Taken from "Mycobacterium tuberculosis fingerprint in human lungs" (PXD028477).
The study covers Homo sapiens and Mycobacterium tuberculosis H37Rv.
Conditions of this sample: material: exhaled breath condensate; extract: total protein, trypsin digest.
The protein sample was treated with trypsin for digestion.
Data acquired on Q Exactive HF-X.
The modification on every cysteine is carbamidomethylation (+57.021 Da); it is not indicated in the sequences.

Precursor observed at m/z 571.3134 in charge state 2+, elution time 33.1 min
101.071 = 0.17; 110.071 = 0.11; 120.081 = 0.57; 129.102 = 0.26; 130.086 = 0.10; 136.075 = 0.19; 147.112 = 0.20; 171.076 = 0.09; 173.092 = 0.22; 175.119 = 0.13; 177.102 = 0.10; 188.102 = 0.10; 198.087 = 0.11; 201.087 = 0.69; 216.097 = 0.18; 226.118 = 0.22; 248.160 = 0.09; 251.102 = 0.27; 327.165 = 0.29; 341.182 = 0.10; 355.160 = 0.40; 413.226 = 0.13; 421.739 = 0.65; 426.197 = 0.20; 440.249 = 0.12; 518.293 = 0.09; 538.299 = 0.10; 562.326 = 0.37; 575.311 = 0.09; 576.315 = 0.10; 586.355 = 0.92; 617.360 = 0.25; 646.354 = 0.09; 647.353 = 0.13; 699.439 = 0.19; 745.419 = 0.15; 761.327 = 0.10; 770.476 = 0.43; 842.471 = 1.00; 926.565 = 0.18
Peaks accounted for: 175.119 y1 | 518.293 y4 | 617.360 y5 | 745.419 y6 | 842.471 y7 | 421.739 y7++ | 201.087 b2 | 413.226 y7-NH3++ | 173.092 a2 | 101.071 imm. Q
Matches:
#1 AEVPQVELTR (secure, 99%)
Modified residues: none
Theoretical neutral mass: 1140.6139 Da
Mass error: -1.4 ppm
Explained intensity: 35%
Protein: Elongation factor G-like protein (Rv0120c, P9WNM9)
Measured neutral mass: 1140.612 Da
Order not shown by the fragments: A1-E2, E7-T9
Probably co-isolated: QSGVALPGSVVK, charge 2, m/z 571.33; its peaks: 147.112 y1 | 216.097 b2 | 586.355 y6 | 699.439 y7 | 770.476 y8 | 926.565 y10